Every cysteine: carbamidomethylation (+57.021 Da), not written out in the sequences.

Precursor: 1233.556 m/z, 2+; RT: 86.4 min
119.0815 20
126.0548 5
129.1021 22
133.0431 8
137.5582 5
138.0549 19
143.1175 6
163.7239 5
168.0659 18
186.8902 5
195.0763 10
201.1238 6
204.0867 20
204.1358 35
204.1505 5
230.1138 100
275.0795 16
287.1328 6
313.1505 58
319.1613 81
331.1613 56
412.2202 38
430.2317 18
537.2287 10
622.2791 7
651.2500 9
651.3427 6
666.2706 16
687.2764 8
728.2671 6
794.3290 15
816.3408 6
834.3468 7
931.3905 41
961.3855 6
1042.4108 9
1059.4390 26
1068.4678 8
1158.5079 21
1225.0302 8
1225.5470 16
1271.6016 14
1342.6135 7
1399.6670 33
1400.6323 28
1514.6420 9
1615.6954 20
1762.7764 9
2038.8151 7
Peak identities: 129.10 [y1-H2O+]; 133.04 [immonium C(cam)]; 201.12 [int(TV)]; 204.14 [y2+]; 230.11 [b2+]; 275.08 [int(CN)]; 313.15 [b3-H2O+]; 319.16 [y3+]; 331.16 [b3+]; 412.22 [b4-H2O+]; 430.23 [b4+]; 537.23 [y4+]; 666.27 [y5+]; 687.28 [b6-NH3+]; 794.33 [y6+]; 834.35 [b7-NH3+]; 931.39 [y7+]; 1042.41 [y8-NH3+]; 1059.44 [y8+]; 1068.47 [y18++]; 1158.51 [y9+]; 1225.03 [prec-NH3++]; 1271.60 [y10+]; 1342.61 [y11+]; 1399.67 [y12+]; 1762.78 [y15+]
Putative IDs:
1. TQTVCNFTDGALVQHQEW(+31.99)DGK (fairly high)
Elemental formula: C104H156N30O38S
Backbone bonds with an ion: 15 of 20
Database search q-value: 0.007
Observed mass: 2465.097 Da

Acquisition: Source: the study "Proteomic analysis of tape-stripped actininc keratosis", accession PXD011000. Sample species: Homo sapiens. Tape-stripped stratum corneum; RapiGest extraction with sonication and heating, TCEP reduction, iodoacetamide alkylation, trypsin digestion, Oasis HLB desalting; label-free LC-MS/MS on Q Exactive. Conditions of this sample: material: skin stratum corneum (tape strip); clinical group: actinic keratosis lesion. The peptides come from proteins digested with trypsin. Fragmentation by HCD; spectra measured on Q Exactive.